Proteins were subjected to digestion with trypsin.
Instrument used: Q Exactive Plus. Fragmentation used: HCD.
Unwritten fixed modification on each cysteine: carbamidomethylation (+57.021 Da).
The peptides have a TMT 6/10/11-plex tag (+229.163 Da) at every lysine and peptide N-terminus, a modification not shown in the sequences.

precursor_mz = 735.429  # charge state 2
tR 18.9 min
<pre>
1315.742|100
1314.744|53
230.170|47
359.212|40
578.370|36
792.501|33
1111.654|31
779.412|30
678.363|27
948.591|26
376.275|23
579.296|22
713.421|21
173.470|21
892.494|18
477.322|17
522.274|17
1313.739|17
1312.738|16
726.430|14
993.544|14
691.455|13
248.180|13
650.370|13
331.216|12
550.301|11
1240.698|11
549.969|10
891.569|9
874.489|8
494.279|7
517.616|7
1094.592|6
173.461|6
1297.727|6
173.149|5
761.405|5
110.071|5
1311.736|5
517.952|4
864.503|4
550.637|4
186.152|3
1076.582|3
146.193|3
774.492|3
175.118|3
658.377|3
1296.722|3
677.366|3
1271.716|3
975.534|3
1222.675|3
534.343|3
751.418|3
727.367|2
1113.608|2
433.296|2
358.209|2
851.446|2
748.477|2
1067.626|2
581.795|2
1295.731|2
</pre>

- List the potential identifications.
  1) EYGVTITTK, high

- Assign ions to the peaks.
  230.170 [tag ion]; 331.216 [a1]; 359.212 [b1]; 376.275 [y1]; 477.322 [y2]; 494.279 [a2]; 522.274 [b2]; 578.370 [y3]; 579.296 [b3]; 650.370 [a4]; 678.363 [b4]; 691.455 [y4]; 726.430 [precursor-H2O²⁺]; 751.418 [a5]; 761.405 [b5-H2O]; 774.492 [y5-H2O]; 779.412 [b5]; 792.501 [y5]; 864.503 [a6]; 874.489 [b6-H2O]; 891.569 [y6]; 892.494 [b6]; 948.591 [y7]; 975.534 [b7-H2O]; 993.544 [b7]; 1076.582 [b8-H2O]; 1094.592 [b8]; 1111.654 [y8]

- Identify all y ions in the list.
  y1, y2, y3, y4, y5, y6, y7 and y8.

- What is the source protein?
  nitric oxide dioxygenase (CTHT_0019520, G0S336, Chaetomium thermophilum), residues 22 to 30.